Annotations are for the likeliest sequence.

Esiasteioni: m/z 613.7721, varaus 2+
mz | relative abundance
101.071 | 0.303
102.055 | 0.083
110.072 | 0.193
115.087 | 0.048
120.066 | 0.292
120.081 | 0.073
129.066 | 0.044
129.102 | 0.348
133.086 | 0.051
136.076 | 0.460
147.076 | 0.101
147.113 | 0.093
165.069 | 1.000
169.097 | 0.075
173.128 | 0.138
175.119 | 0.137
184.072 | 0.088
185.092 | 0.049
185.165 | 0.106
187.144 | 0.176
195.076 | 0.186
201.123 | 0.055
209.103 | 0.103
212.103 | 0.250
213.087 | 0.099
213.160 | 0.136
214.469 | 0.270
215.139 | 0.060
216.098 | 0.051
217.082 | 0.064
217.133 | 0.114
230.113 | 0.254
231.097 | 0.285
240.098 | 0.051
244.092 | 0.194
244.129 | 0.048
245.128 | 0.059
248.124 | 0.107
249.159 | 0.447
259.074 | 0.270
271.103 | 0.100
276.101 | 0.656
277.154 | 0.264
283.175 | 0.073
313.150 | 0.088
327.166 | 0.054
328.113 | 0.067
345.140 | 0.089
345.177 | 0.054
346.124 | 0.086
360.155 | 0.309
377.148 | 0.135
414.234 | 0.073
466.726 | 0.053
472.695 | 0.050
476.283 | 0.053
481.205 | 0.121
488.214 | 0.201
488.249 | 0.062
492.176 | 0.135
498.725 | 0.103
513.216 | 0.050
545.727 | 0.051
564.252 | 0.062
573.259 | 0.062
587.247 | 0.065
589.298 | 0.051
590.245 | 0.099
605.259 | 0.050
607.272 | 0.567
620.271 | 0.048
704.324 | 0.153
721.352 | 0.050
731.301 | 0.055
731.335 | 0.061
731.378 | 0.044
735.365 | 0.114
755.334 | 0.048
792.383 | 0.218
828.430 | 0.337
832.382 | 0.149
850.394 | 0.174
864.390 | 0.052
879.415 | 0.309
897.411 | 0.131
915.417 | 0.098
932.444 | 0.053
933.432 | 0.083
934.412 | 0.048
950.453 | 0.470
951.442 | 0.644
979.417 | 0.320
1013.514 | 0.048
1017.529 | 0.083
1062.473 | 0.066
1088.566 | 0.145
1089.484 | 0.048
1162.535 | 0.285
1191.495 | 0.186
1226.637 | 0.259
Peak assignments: y1 (120.066), y2 (248.124), y5 (607.272), y6 (735.365), y7 (850.394), y8 (951.442), b2 (276.101), b3 (377.148), b4 (492.176), b5 (620.271), b7 (864.390), b8 (979.417), y1-H2O (102.055), y2-H2O (230.113), y2-NH3 (231.097), y3-H2O (345.140), y3-NH3 (346.124), y5-NH3 (590.245), y7-H2O (832.382), y8-H2O (933.432), y8-NH3 (934.412), y9-NH3 (1062.473), b2-CH4SO (212.103), b2-NH3 (259.074), b3-CH4SO (313.150), b8-CH4SO (915.417), b8-H2O++ (481.205), b9-NH3++ (545.727), parent-NH3++ (605.259), int. TDK-H2O (327.166), int. TDK (345.177), int. PFD (360.155), int. PFDQ (488.214), int. DKPF (488.249), immonium Q (101.071), immonium F (120.081)
Peptide call: M[+15.9949]QTDKPFDQT
Probability: 99%
Calculated mass: 1225.5285 Da
Error: +0.9 ppm
Share of listed intensity explained: 41%
Cleavages seen: 7 of 9
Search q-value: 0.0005
Source protein: Calponin-3 (CNN3, Q15417)
Location: 193-202

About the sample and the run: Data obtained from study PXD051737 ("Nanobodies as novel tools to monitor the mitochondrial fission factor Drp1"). Sample organism: Homo sapiens. Experimental condition: strain: U2OS; material: cell lysate pull-down (bound fraction); extract: nanotrap immunoprecipitation. The proteins underwent trypsin digestion. What were the spectra measured on? Q Exactive HF. Note that fragments of known charge are reported as if singly charged.